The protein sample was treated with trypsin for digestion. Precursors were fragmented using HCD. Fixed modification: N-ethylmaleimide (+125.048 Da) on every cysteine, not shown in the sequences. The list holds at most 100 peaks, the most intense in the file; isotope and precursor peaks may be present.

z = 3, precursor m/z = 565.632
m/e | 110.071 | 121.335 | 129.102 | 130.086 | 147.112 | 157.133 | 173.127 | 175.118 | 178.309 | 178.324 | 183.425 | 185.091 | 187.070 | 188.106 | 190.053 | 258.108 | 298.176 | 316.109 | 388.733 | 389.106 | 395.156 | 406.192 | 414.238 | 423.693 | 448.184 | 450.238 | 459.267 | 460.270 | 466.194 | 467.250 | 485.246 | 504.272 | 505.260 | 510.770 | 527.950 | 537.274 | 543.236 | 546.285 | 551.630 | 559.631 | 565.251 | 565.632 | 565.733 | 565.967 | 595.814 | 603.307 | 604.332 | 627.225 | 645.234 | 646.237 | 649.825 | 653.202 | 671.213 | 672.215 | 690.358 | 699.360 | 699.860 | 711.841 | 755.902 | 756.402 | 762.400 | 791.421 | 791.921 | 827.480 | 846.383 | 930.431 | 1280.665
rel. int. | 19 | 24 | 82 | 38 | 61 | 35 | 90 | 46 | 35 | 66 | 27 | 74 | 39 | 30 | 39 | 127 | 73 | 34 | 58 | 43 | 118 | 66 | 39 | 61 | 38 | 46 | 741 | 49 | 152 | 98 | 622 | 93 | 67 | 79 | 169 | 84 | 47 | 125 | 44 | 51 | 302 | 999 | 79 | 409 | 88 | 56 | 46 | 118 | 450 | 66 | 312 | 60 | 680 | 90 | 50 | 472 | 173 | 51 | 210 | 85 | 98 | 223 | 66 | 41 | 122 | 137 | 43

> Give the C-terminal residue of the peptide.
Residue: lysine (K).

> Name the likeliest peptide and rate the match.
{"(+42.01)-AALVNRHESAVVSGDK": "very strong, 99%"}

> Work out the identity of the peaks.
| m/z | ion |
|---|---|
| 565.632 | precursor^3 |
| 699.360 | y13^2 |
| 565.967 | precursor^3 iso1 |
| 649.825 | y12^2 |
| 791.421 | y15^2 |
| 755.902 | y14^2 |
| 699.860 | y13^2 iso1 |
| 527.950 | y15^3 |
| 546.285 | b10^2 |
| 762.400 | y8 |
| 467.250 | b8^2 |
| 504.272 | y14^3 |
| 595.814 | b11^2 |
| 756.402 | y14^2 iso1 |
| 537.274 | b10-H2O^2 |
| 129.102 | y1-H2O |
| 510.770 | b9^2 |
| 185.091 | b2 |
| 298.176 | b3 |
| 505.260 | y5 |
| 791.921 | y15^2 iso1 |
| 406.192 | y4 |
| 147.112 | y1 |
| 559.631 | precursor-H2O^3 |
| 690.358 | y13-H2O^2 |
| 604.332 | y6 |
| 130.086 | y1-NH3 |
| 110.071 | imm. H |